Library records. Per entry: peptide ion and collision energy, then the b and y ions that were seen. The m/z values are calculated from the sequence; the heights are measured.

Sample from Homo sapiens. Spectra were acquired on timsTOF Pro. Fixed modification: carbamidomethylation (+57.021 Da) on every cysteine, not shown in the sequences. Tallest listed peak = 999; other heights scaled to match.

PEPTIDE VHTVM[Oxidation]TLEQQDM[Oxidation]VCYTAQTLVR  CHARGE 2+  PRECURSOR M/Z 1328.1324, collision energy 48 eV
m/z 338.182 (999) [b3]
m/z 437.251 (370) [b4]
m/z 488.319 (886) [y4]
m/z 616.378 (403) [y5]
m/z 685.334 (790) [b6]
m/z 687.415 (870) [y6]
m/z 788.462 (644) [y7]
m/z 798.418 (838) [b7]
m/z 927.460 (886) [b8]
m/z 951.526 (854) [y8]
m/z 1210.625 (161) [y10]
m/z 1298.604 (177) [b11]

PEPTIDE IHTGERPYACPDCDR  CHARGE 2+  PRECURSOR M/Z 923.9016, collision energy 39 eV
m/z 290.146 (424) [y2]
m/z 352.198 (999) [b3]
m/z 450.177 (283) [y3]
m/z 538.262 (537) [b5]
m/z 1153.440 (424) [y9]

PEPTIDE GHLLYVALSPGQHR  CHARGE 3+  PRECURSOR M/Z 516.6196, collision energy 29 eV
m/z 195.088 (53) [b2]
m/z 297.659 (228) [y5^2+]
m/z 308.172 (522) [b3]
m/z 312.178 (71) [y2]
m/z 341.175 (60) [y6^2+]
m/z 377.716 (78) [b7^2+]
m/z 421.256 (136) [b4]
m/z 433.236 (59) [y8^2+]
m/z 440.236 (82) [y3]
m/z 497.258 (297) [y4]
m/z 584.319 (275) [b5]
m/z 594.311 (999) [y5]
m/z 681.343 (422) [y6]
m/z 683.388 (161) [b6]
m/z 754.425 (233) [b7]
m/z 794.427 (115) [y7]
m/z 865.464 (73) [y8]
m/z 867.509 (95) [b8]
m/z 964.532 (27) [y9]
m/z 1127.596 (29) [y10]

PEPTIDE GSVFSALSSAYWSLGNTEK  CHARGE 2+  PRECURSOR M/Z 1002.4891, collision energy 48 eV
m/z 244.129 (212) [b3]
m/z 377.203 (681) [y3]
m/z 391.198 (351) [b4]
m/z 478.230 (463) [b5]
m/z 491.246 (635) [y4]
m/z 548.267 (509) [y5]
m/z 549.267 (417) [b6]
m/z 661.352 (364) [y6]
m/z 662.351 (397) [b7]
m/z 748.384 (721) [y7]
m/z 749.383 (999) [b8]
m/z 907.452 (271) [b10]
m/z 934.463 (357) [y8]
m/z 1097.526 (298) [y9]
m/z 1168.563 (73) [y10]
m/z 1255.595 (450) [y11]
m/z 1256.595 (291) [b12]
m/z 1342.627 (410) [y12]
m/z 1343.627 (298) [b13]
m/z 1455.711 (410) [y13]
m/z 1456.711 (430) [b14]
m/z 1526.749 (179) [y14]
m/z 1613.781 (139) [y15]

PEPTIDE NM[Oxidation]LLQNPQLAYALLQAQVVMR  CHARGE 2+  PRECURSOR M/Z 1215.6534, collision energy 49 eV
m/z 262.086 (624) [b2]
m/z 306.159 (375) [y2]
m/z 375.170 (663) [b3]
m/z 405.228 (999) [y3]
m/z 488.254 (398) [b4]
m/z 504.296 (429) [y4]
m/z 616.312 (390) [b5]
m/z 703.392 (304) [y6]
m/z 730.355 (492) [b6]
m/z 831.451 (874) [y7]
m/z 955.467 (351) [b8]
m/z 1057.619 (172) [y9]
m/z 1068.551 (343) [b9]
m/z 1128.656 (351) [y10]
m/z 1291.719 (258) [y11]
m/z 1302.651 (312) [b11]

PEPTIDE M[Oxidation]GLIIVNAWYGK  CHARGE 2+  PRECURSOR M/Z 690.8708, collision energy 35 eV
m/z 318.148 (779) [b3]
m/z 544.316 (183) [b5]
m/z 624.314 (609) [y5]
m/z 738.357 (999) [y6]
m/z 837.425 (414) [y7]
m/z 950.509 (779) [y8]
m/z 1063.594 (122) [y9]

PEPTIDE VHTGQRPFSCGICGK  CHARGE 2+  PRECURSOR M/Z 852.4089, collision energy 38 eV
m/z 237.135 (820) [b2]
m/z 679.363 (820) [b6]
m/z 1025.454 (945) [y9]
m/z 1227.569 (178) [b11]
m/z 1366.635 (999) [y12]
m/z 1467.683 (178) [y13]

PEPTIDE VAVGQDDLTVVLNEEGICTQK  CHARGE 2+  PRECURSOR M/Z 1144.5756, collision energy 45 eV
m/z 376.219 (500) [y3]
m/z 455.261 (528) [b5]
m/z 536.250 (999) [y4]
m/z 570.288 (413) [b6]
m/z 649.334 (336) [y5]
m/z 685.315 (442) [b7]
m/z 706.355 (653) [y6]
m/z 798.399 (403) [b8]
m/z 835.398 (509) [y7]
m/z 899.447 (461) [b9]
m/z 964.440 (355) [y8]
m/z 998.515 (874) [b10]
m/z 1078.483 (279) [y9]
m/z 1097.584 (672) [b11]
m/z 1191.567 (144) [y10]
m/z 1290.636 (346) [y11]
m/z 1490.752 (240) [y13]
m/z 1582.796 (384) [b15]

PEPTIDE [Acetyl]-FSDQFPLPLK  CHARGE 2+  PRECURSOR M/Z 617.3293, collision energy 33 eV
m/z 260.197 (371) [y2]
m/z 277.118 (251) [b2]
m/z 357.250 (999) [y3]
m/z 392.145 (377) [b3]
m/z 470.334 (285) [y4]
m/z 520.204 (314) [b4]
m/z 567.386 (856) [y5]
m/z 667.272 (240) [b5]
m/z 714.455 (554) [y6]
m/z 764.325 (126) [b6]
m/z 842.513 (137) [y7]
m/z 957.540 (308) [y8]
m/z 1044.572 (337) [y9]